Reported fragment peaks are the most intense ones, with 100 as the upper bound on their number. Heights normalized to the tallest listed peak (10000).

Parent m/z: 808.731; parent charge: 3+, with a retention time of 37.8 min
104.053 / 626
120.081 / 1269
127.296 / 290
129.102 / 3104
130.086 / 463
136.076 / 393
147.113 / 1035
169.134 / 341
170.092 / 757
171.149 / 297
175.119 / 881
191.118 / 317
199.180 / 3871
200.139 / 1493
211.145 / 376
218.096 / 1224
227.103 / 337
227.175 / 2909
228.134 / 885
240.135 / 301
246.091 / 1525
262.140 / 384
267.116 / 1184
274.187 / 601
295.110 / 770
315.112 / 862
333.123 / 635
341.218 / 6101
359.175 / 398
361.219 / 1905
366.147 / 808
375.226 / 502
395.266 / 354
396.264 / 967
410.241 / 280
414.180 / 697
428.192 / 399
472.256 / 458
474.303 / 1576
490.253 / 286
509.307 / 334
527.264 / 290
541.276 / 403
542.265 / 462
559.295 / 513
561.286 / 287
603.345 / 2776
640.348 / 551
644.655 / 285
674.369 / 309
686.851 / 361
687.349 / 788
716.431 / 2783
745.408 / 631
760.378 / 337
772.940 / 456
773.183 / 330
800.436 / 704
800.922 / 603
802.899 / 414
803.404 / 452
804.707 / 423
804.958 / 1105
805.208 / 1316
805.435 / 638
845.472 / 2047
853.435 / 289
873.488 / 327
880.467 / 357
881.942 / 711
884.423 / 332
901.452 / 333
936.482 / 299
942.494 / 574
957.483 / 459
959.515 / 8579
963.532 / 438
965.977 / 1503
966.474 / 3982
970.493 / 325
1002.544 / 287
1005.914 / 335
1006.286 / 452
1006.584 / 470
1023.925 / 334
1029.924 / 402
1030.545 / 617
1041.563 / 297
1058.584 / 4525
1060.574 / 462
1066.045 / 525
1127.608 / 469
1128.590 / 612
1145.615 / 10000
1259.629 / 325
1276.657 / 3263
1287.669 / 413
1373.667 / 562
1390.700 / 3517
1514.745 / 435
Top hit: MYAKPETMNAGDLEKALADLDK
Match probability: 0.90
Molecular formula: C104H170N26O36S2; Calculated mass: 2423.1712 Da; Explained intensity: 12%; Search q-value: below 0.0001
Fragment matches:
M immonium	104.053
y1-H2O	129.102
y1-NH3	130.086
Y immonium	136.076
y1	147.113
y2	262.140
a2	267.116
b2	295.110
b3	366.147
y3	375.226
y4	490.253
y5	561.286
y6	674.369
y7	745.408
y18++	965.977
y9	1002.544
y12	1287.669
Probably mixed in: LLNMSVNEIELSVR [z=2] - y1 175.119, b2 227.175, y2 274.187, b3 341.218, y3 361.219, b4 472.256, y4 474.303, y5 603.345, y6 716.431, y7 845.472, y8 959.515, y9 1058.584, y10 1145.615, y11 1276.657, y12 1390.700

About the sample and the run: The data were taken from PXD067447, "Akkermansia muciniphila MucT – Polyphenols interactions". organism=Akkermansia muciniphila ATCC BAA-835. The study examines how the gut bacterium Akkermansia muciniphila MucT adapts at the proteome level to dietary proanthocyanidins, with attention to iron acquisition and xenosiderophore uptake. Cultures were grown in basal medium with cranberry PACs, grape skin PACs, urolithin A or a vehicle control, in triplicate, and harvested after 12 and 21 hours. The sample: strain: MucT (ATCC BAA-835); material: cells; medium: basal medium; treatment: vehicle control; time: 12 h. The proteins were cleaved with trypsin. Fragmentation was carried out by HCD, with Orbitrap Exploris 480 as the instrument.